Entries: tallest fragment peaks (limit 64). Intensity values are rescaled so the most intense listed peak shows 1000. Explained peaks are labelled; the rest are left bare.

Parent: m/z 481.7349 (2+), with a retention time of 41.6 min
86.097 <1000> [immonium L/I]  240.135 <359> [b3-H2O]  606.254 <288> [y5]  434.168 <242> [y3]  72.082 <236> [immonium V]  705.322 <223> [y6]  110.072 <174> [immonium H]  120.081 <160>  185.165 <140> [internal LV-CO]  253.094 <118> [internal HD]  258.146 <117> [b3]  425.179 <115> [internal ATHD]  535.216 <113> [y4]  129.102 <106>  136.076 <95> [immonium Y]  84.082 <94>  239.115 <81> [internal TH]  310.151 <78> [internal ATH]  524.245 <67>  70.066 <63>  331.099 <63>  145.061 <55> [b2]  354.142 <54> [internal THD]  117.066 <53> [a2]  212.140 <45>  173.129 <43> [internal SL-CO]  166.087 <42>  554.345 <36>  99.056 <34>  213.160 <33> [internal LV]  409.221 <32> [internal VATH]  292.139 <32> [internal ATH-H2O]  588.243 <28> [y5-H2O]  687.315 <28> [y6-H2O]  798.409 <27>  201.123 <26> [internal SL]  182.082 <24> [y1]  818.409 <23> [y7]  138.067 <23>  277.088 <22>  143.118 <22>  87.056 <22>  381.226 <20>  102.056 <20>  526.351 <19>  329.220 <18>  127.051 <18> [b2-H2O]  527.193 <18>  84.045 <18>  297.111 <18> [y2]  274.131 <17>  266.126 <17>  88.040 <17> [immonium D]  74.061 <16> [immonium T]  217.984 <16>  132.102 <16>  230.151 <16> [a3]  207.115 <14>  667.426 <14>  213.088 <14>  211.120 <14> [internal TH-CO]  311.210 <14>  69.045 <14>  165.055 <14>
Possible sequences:
#1 GSLVATHDY - 99%
Calculated monoisotopic mass: 961.4505 Da | Error: +4.9 ppm | Explained intensity: 78% | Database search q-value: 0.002 | From protein: Pancreatic progenitor cell differentiation and proliferation factor (PPDPF, Q9H3Y8) | Position in protein: 8-16 | Species: Homo sapiens | Observed mass: 961.455 Da

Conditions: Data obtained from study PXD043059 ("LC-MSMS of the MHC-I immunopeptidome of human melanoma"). The sample derives from Homo sapiens. Sample conditions: extract: MHC class I immunoprecipitated peptides. Which protease was used? None; the peptides were measured undigested. Spectrometer: orbitrap.